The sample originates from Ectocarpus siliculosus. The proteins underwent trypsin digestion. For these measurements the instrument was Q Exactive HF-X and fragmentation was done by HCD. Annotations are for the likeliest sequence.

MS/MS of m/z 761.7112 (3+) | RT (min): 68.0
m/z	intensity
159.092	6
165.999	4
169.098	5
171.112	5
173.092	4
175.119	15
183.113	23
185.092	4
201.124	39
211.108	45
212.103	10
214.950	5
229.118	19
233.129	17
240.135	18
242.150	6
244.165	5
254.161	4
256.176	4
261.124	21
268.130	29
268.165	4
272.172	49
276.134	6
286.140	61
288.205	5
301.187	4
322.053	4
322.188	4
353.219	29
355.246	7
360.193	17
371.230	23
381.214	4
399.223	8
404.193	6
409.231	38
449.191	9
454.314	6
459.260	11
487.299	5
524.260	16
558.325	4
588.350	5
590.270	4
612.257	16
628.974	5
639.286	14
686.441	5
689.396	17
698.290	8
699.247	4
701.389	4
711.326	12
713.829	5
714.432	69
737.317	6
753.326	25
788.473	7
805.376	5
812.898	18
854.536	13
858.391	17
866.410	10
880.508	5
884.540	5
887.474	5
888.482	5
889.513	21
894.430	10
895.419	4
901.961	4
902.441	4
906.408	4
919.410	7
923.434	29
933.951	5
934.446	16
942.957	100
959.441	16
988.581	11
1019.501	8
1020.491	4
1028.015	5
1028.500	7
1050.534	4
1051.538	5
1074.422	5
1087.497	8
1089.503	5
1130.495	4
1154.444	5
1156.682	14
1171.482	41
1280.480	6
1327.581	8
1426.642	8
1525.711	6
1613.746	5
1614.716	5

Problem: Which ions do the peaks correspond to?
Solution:
175.119	y1
272.172	y2
409.231	y3
524.260	y4
639.286	y5
753.326	y6
866.410	y7
923.434	y8
1074.422	y9
1171.482	y10
1327.581	y11
1426.642	y12
713.829	y12^2+
1525.711	y13
812.898	y14^2+
894.430	y15^2+
942.957	y16^2+
1028.015	y18^2+
229.118	b2
286.140	b3
399.223	b4
254.161	y2-H2O
906.408	y8-NH3
1154.444	y10-NH3
933.951	y16-H2O^2+
934.446	y16-NH3^2+
1019.501	y18-NH3^2+
211.108	b2-H2O
268.130	b3-H2O
381.214	b4-H2O
201.124	a2
371.230	a4
171.112	internal GI
233.129	internal PY-CO
256.176	internal VR
261.124	internal PY
268.165	internal GIP
355.246	internal VVR
360.193	internal PYV
454.314	internal VVVR
459.260	internal PYVV
714.432	internal PYVVVR

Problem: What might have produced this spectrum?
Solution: EVGIPYVVVRPC(+47.98)GLNDDHPR, probability 0.90